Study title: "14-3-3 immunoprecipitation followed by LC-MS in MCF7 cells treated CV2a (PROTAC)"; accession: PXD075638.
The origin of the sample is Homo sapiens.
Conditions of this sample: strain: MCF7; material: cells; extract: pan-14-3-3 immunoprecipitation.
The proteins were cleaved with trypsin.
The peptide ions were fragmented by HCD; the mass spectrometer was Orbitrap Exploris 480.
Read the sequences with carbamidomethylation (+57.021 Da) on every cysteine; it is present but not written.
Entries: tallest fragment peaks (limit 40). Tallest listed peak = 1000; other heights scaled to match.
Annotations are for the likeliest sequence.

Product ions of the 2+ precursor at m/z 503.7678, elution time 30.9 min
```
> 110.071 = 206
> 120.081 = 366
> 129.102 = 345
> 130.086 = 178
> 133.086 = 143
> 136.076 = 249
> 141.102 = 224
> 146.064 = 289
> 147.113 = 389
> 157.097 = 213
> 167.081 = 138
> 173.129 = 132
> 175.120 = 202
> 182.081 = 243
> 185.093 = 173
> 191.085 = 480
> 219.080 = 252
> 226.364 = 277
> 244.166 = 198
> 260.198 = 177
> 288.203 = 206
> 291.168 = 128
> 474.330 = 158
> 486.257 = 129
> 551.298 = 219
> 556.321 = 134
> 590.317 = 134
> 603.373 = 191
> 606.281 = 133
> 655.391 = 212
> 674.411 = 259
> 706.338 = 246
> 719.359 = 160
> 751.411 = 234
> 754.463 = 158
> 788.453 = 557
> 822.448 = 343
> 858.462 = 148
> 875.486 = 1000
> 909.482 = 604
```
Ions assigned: [(129.102, "y1-H2O"), (130.086, "y1-NH3"), (147.113, "y1"), (191.085, "a2"), (219.080, "b2"), (260.198, "y2"), (474.330, "y4"), (603.373, "y5"), (674.411, "y6"), (788.453, "y7"), (858.462, "y8-NH3"), (875.486, "y8")]
Sequence: MSNAETLLK
ID confidence: 0.99
Also possible: none
PTMs: none | Monoisotopic mass: 1005.5165 Da | Error: +4.5 ppm | Share of listed intensity explained: 40% | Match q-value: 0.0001 | Protein: Zinc finger protein 40 (HIVEP1, P15822) | Position in protein: 522-530 | Neutral mass: 1005.521 Da | Stretches of unproven order: T6-L7